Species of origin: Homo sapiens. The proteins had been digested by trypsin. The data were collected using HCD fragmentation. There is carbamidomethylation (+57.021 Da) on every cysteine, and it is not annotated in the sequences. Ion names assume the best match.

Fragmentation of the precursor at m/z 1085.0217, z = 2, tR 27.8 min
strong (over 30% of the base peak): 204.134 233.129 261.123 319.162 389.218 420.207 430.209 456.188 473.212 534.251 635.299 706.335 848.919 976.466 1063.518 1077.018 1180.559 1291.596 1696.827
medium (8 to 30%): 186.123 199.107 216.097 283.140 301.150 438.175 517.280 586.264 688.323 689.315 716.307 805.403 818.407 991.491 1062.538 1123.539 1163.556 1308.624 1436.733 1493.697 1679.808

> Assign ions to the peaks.
y(2)-H2O at 186.123; y(2) at 204.134; internal TN at 216.097; internal PY-CO at 233.129; internal PY at 261.123; y(3)-H2O at 301.150; y(3) at 319.162; internal PYK at 389.218; y(4) at 420.207; b(3)-NH3 at 456.188; b(3) at 473.212; internal PYKQ at 517.280; y(5) at 534.251; y(6) at 635.299; y(7)-H2O at 688.323; y(7)-NH3 at 689.315; y(7) at 706.335; b(5)-NH3 at 716.307; y(8) at 805.403; b(14)++ at 818.407; y(16)++ at 848.919; y(10) at 976.466; y(11) at 1123.539; y(12) at 1180.559; y(13)-NH3 at 1291.596; y(13) at 1308.624; y(16)-NH3 at 1679.808; y(16) at 1696.827

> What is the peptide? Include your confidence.
(+43.01)-KWDPYKQGFGNVATNTDGK (confidence 99%)

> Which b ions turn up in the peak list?
b3 and b14.

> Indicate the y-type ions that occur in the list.
y2, y3, y4, y5, y6, y7, y8, y10, y11, y12, y13 and y16.